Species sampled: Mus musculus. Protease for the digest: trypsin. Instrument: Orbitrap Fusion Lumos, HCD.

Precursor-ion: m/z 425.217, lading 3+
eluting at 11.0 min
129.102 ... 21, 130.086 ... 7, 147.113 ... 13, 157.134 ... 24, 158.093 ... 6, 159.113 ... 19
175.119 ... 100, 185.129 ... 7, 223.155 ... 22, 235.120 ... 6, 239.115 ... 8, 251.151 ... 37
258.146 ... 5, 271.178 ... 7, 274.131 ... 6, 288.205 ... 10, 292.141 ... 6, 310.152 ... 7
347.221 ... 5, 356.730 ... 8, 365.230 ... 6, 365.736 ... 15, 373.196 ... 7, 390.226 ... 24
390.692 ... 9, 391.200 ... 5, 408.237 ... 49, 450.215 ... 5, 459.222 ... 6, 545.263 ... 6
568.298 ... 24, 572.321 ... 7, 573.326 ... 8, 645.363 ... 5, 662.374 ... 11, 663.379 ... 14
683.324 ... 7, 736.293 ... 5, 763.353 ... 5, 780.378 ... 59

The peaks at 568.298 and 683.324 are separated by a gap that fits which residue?
Gap of 115.026 observed, consistent with residue mass 115.027 for aspartate (D).

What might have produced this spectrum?
ALATHPDHQQR, 99%

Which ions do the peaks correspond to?
y1 +R at 175.119 | y4 +HQQ at 568.298 | y5 +D at 683.324 | y6 +P at 780.378 | y6^2 at 390.692 | y7^2 +H at 459.222 | y9^2 +AT at 545.263 | b2 +AL at 185.129 | y1-NH3 at 158.093 | y6-NH3 at 763.353 | y7-H2O^2 at 450.215 | a2 at 157.134 | int(HP) at 235.120 | int(TH) at 239.115 | int(ATH-H2O) at 292.141 | int(ATH) at 310.152

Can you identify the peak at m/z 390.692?
m/z 390.692, ion y6^2, the last 6 residues (PDHQQR), charge 2+.